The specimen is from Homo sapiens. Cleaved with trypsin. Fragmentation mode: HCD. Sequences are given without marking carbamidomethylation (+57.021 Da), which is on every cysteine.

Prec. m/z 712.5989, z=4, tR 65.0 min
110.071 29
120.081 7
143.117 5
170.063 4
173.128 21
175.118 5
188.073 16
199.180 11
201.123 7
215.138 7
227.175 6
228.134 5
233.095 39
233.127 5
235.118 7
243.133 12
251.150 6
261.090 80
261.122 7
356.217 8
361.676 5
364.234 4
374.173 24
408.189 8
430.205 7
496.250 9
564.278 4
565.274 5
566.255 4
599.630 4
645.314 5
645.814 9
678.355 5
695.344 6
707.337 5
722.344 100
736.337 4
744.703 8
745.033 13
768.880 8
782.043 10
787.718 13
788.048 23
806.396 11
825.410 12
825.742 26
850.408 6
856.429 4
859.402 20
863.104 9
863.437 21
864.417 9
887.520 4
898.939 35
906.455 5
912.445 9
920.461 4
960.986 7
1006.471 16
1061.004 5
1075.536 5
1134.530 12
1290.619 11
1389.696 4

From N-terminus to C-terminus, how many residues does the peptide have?
Length: 24 residues.

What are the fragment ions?
mz,ion
110.071,imm H
120.081,imm F
175.118,y(1)
199.180,int. II-CO
215.138,int. EI-CO
227.175,int. II
228.134,int. VQ
233.095,a(2)
233.127,int. PY-CO
235.118,int. HP
243.133,int. EI
261.090,b(2)
261.122,int. PY
356.217,int. EII
361.676,y(6)++
374.173,b(3)
408.189,int. PYF
430.205,y(7)++
496.250,y(4)
564.278,int. PYFVG
599.630,y(15)+++
645.314,y(16)+++
645.814,y(11)++
695.344,y(12)++
722.344,y(6)
744.703,y(19)+++
745.033,y(19)+++ isotope
768.880,y(13)++
787.718,y(20)+++
788.048,y(20)+++ isotope
825.410,y(21)+++
825.742,y(21)+++ isotope
850.408,y(14)++
859.402,y(7)
863.104,y(22)+++
863.437,y(22)+++ isotope
898.939,y(15)++
1006.471,y(8)
1134.530,y(9)
1290.619,y(11)
1389.696,y(12)

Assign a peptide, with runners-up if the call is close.
MEIIELANHPYFVGVQFHPEFSSR
Confidence: 0.99
Not ruled out: none found